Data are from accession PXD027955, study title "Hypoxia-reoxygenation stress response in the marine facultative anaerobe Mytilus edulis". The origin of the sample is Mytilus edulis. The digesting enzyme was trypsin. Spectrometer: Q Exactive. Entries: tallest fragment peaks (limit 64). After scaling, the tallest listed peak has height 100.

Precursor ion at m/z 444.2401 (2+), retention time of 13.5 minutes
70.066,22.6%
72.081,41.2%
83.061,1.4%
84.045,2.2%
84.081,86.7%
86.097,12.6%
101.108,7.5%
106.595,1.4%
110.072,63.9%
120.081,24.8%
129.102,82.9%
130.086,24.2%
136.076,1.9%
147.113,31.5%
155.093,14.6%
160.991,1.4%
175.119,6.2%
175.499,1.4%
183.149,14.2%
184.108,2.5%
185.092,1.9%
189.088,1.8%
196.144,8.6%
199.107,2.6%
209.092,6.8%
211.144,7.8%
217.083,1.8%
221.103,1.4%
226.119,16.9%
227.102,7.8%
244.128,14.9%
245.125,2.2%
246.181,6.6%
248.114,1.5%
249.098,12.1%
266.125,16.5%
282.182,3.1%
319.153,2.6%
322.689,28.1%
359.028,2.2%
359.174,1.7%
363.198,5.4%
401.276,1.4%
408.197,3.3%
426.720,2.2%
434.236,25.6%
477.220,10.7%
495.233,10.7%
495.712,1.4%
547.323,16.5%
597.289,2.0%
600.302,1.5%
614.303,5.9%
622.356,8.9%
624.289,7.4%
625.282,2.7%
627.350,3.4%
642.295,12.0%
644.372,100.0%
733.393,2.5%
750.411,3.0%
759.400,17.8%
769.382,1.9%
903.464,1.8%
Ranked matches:
1) HQAASFVK (prob. 99%)
Modified residues: none
Precursor mass error: -0.5 ppm
Intensity explained: 56%
Bond coverage: 6 of 7
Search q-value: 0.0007
From protein: Phosphoinositide phospholipase C (MEDL_50967, A0A8S3U4V6)
Protein positions: 962-969
Species: Mytilus edulis
Residues the ladder does not order: none
Marked peaks: 147.113 -> y1, 246.181 -> y2, 622.356 -> y6, 750.411 -> y7, 266.125 -> b2, 408.197 -> b4, 495.233 -> b5, 642.295 -> b6, 129.102 -> y1-18, 130.086 -> y1-17, 733.393 -> y7-17, 248.114 -> b2-18, 249.098 -> b2-17, 319.153 -> b3-18, 477.220 -> b5-18, 624.289 -> b6-18, 625.282 -> b6-17, 614.303 -> a6, 72.081 -> imm(V), 84.045 -> imm(Q-17), 84.081 -> imm(K-17), 101.108 -> imm(K), 110.072 -> imm(H), 120.081 -> imm(F)